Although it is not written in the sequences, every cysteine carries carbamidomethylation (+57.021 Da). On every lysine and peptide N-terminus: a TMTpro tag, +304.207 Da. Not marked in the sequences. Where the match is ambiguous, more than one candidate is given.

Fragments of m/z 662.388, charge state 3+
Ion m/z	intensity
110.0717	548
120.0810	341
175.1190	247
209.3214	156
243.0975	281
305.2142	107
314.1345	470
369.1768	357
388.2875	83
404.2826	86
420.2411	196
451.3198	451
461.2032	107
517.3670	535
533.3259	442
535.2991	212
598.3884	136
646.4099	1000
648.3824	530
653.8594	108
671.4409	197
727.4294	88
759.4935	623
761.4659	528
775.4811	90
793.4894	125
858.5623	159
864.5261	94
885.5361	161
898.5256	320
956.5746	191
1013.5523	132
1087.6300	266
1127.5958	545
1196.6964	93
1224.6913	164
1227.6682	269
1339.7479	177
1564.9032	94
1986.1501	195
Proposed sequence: DLLLVNDHLLNFVR 99%
Calculated monoisotopic mass: 1984.1430 Da | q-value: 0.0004 | Protein: Sister chromatid cohesion protein PDS5 homolog B (PDS5B, A0A9F2Q3E2) | Precursor neutral mass: 1984.142 Da
Ions assigned:
- 175.1190: y1
- 535.2991: y4
- 648.3824: y5
- 761.4659: y6
- 898.5256: y7
- 1013.5523: y8
- 1127.5958: y9
- 1339.7479: y11
- 420.2411: b1
- 533.3259: b2
- 646.4099: b3
- 759.4935: b4
- 858.5623: b5
- 1087.6300: b7
- 1224.6913: b8
- 1564.9032: b11
- 1196.6964: a8
- 110.0717: immonium H
- 120.0810: immonium F
- 305.2142: intact tag

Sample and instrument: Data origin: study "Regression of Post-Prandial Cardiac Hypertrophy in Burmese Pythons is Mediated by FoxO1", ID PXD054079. Species sampled: Python bivittatus. Sample conditions: material: heart ventricle tissue; mixed: pooled feeding timepoints (TMT multiplex). The protein sample was treated with trypsin for digestion. Acquisition was done on Q Exactive HF-X. Multiply charged fragments may be listed at their singly charged m/z, since the data were charge-deconvoluted.